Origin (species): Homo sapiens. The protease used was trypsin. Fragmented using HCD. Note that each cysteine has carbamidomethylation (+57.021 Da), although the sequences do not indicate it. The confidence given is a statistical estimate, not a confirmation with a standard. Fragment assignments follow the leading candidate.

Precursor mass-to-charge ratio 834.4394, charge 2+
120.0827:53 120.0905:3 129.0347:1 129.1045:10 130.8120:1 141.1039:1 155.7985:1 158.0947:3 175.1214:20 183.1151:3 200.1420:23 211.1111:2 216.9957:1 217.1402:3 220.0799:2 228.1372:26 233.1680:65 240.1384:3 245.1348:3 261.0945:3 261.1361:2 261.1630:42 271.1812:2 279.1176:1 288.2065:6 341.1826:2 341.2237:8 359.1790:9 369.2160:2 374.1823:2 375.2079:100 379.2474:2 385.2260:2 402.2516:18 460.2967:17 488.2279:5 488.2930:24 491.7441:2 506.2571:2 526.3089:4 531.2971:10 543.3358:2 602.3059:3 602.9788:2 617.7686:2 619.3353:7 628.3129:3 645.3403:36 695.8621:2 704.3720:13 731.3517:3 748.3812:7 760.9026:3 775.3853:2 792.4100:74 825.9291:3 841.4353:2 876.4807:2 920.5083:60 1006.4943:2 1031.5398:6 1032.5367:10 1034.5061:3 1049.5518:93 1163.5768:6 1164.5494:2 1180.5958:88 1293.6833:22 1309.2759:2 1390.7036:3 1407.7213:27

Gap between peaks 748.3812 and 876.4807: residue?
The spacing of 128.0995 matches lysine (K), whose residue mass is 128.0950.

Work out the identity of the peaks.
  120.0827 immonium F
  158.0947 y1-NH3
  175.1214 y1
  200.1420 internal-LN-CO
  217.1402 internal-LM-CO
  228.1372 internal-LN
  233.1680 a2
  245.1348 internal-LM
  261.0945 internal-ME
  261.1630 b2
  271.1812 y2-NH3
  288.2065 y2
  341.2237 internal-LNL
  359.1790 internal-NLM
  374.1823 internal-LME
  375.2079 b3
  385.2260 y3-NH3
  402.2516 y3
  460.2967 a4
  488.2279 internal-NLME
  488.2930 b4
  531.2971 y4
  602.3059 b5-NH3
  619.3353 b5
  628.3129 y5-NH3
  645.3403 y5
  704.3720 y11++
  731.3517 b6-NH3
  748.3812 b6
  760.9026 y12++
  775.3853 y6-NH3
  792.4100 y6
  825.9291 p-NH3++
  876.4807 b7
  920.5083 y7
  1031.5398 y8-H2O
  1049.5518 y8
  1163.5768 y9-NH3
  1180.5958 y9
  1293.6833 y10
  1390.7036 y11-NH3
  1407.7213 y11

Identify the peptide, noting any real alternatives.
FLNLMEKFNENLR
Estimated probability: 99%

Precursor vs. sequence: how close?
Compared with the calculated m/z (834.4323), the error amounts to +8.5 ppm.

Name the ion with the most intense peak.
The annotation at m/z 375.2079 is b3, which stands for the first 3 residues (FLN), charge 1+.

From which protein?
Cytochrome P450 2C18 (CYP2C18, P33260), residues 194 to 206.

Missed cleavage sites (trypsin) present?
The count is 1, after K7.